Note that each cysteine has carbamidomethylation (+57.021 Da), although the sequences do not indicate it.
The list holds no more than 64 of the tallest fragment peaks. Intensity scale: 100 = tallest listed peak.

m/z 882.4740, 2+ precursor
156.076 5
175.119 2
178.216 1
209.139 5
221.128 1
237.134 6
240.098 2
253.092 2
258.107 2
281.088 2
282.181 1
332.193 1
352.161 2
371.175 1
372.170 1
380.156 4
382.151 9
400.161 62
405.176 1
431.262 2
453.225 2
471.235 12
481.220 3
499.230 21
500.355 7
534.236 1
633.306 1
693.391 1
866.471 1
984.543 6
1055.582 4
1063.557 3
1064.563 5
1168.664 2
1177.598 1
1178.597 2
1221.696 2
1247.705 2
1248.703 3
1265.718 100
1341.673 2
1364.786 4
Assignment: FDHVPLATPNGDVLIR (good)
Molecular formula: C80H126N22O23
Intensity explained: 85%
Bonds covered: 7 of 15
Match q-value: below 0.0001
Protein match: ATP-binding cassette sub-family D member 3 (ABCD3, P28288)
Residues: 442-457
Organism: Homo sapiens
Neutral mass: 1762.933 Da
Order taken from the database: F1-H3, T8-D12, V13-I15
Explained peaks:
| m/z | ion |
|---|---|
| 175.119 | y1 +R |
| 500.355 | y4 +VLI |
| 984.543 | y9 |
| 1055.582 | y10 +A |
| 1168.664 | y11 +L |
| 1265.718 | y12 +P |
| 1364.786 | y13 +V |
| 400.161 | b3 +FDH |
| 499.230 | b4 +V |
| 866.471 | y8-NH3 |
| 1247.705 | y12-H2O |
| 1248.703 | y12-NH3 |
| 382.151 | b3-H2O |
| 481.220 | b4-H2O |
| 372.170 | a3 |
| 471.235 | a4 |
| 209.139 | int(HV-CO) |
| 237.134 | int(HV) |
| 253.092 | int(DH) |
| 282.181 | int(PLA) |
| 352.161 | int(DHV) |
Apparently also in the isolation window: SSTFYNPCIYVVANK [z=2] - y3 332.193, y4 431.262, y6 693.391, y9 1063.557, y10 1177.598

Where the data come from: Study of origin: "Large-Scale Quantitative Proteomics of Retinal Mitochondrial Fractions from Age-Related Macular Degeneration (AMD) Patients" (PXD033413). The sample was taken from Homo sapiens. Sample details: material: retinal pigment epithelium, organelle-enriched fraction; clinical group: early AMD (Minnesota Grading System stage 2). Digestion enzyme: trypsin. Instrument: Orbitrap Fusion Lumos.